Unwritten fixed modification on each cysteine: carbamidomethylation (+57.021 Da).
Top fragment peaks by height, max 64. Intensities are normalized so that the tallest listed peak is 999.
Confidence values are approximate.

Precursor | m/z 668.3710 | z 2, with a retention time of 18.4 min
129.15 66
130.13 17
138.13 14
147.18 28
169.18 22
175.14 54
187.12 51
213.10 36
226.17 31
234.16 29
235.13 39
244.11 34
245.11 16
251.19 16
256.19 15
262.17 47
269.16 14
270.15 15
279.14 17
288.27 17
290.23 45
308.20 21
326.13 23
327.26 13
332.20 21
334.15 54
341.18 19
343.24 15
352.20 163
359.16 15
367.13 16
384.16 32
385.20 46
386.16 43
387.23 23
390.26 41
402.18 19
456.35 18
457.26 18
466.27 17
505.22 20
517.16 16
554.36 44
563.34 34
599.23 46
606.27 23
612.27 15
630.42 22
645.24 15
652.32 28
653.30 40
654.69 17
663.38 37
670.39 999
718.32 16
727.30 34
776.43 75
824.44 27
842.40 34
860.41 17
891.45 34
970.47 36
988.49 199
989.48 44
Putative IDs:
1) VSTVPVSGPSHLR (prob. 0.45)
2) KIQM(+15.99)AALSEISK via the M+1 peak (prob. 0.25)
More than one peptide fits the precursor and some of the fragments.
Neutral mass: 1334.727 Da
Assignments (best match): 169.18 (b_2-H2O+); 175.14 (y_1+); 187.12 (b_2+); 652.32 (b_7-H2O+); 670.39 (b_7+); 727.30 (b_8+); 824.44 (b_9+)

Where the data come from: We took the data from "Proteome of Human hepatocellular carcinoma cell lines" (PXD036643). The origin of the sample is Homo sapiens. enzyme=trypsin. Instrument: Q Exactive HF (fragmentation by HCD). Low-resolution MS/MS; allow 0.5 m/z on fragment masses.